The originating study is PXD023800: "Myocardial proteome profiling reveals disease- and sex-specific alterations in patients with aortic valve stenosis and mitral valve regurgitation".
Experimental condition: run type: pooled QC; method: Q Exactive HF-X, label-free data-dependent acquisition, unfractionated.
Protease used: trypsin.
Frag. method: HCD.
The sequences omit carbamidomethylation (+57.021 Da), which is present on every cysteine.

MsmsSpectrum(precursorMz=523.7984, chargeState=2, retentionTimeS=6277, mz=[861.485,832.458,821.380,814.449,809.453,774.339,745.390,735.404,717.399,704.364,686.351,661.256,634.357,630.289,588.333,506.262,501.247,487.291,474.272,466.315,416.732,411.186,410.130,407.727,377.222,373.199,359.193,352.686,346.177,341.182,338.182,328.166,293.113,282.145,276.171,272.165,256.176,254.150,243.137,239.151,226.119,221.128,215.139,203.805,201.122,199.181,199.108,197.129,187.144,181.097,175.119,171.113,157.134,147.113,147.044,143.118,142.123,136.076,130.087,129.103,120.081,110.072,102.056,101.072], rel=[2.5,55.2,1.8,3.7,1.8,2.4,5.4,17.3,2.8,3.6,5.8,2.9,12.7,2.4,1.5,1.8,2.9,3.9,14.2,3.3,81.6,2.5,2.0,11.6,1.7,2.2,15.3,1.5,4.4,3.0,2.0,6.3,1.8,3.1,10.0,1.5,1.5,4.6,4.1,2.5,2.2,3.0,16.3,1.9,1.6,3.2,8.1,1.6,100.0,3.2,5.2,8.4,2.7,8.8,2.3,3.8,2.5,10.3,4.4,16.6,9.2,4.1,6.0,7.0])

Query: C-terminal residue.
K, lysine.

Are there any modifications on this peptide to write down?
None to report.

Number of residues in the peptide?
9 residues long.

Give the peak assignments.
* 147.113 = y(1)
* 359.193 = y(3)
* 487.291 = y(4)
* 634.357 = y(5)
* 735.404 = y(6)
* 832.458 = y(7)
* 416.732 = y(7)++
* 215.139 = b(2)
* 129.103 = y(1)-H2O
* 130.087 = y(1)-NH3
* 341.182 = y(3)-H2O
* 717.399 = y(6)-H2O
* 814.449 = y(7)-H2O
* 407.727 = y(7)-H2O++
* 197.129 = b(2)-H2O
* 187.144 = a(2)
* 171.113 = internal PT-CO
* 181.097 = internal PT-H2O
* 199.108 = internal PT
* 276.171 = internal FK
* 328.166 = internal PTF-H2O
* 346.177 = internal PTF
* 377.222 = internal TFK
* 474.272 = internal PTFK
* 686.351 = internal PTFKPD
* 120.081 = F immonium

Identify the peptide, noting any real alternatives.
#1 TIPTFKPDK | confident

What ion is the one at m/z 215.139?
The signal at m/z 215.139 is annotated b(2): the first 2 residues (TI), charge 1+.

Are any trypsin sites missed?
None present.

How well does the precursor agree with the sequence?
The calculated m/z is 523.7977, so the error is +1.4 ppm.

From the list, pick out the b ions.
b2.